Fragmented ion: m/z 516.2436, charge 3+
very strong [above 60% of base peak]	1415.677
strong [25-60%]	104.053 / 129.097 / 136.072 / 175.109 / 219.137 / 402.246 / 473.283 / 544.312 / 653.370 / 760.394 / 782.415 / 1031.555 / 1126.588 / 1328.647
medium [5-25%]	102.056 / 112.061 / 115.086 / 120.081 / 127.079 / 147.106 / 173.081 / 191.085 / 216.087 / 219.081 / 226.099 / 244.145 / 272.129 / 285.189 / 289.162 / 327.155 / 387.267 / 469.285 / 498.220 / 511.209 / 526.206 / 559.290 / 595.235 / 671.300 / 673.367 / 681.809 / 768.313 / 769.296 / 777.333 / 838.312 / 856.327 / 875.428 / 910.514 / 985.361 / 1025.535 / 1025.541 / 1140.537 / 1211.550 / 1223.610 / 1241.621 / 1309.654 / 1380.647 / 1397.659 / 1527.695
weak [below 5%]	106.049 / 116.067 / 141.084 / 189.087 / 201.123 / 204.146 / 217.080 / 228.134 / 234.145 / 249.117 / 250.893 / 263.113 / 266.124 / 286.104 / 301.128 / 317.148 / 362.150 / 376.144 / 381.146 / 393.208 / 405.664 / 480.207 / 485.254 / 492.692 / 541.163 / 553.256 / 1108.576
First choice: MSSDTDKEHEVIR (prob. 0.98)
Elemental formula: C62H103N19O25S
Calculated mass: 1545.7093 Da
Explained intensity: 37%
Cleavages seen: 9 of 12
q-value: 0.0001
Precursor neutral mass: 1545.709 Da
Order not fixed by the main ion series: H9-E10, V11-R13
Identified fragments:
387.267: y3
653.370: y5
782.415: y6
910.514: y7
1025.535: y8
1126.588: y9
1241.621: y10
1328.647: y11
1415.677: y12
219.081: b2
1108.576: y9-H2O
1223.610: y10-H2O
1397.659: y12-H2O
191.085: a2
102.056: immonium E
104.053: immonium M
Likely co-fragmented peptide: QNYHQDSEAAINR, 3+, precursor 515.91. Ions: y2 289.162, y3 402.246, y4 473.283, y6 673.367, y7 760.394, y8 875.428, y10 1140.537

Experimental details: The sample was digested using trypsin.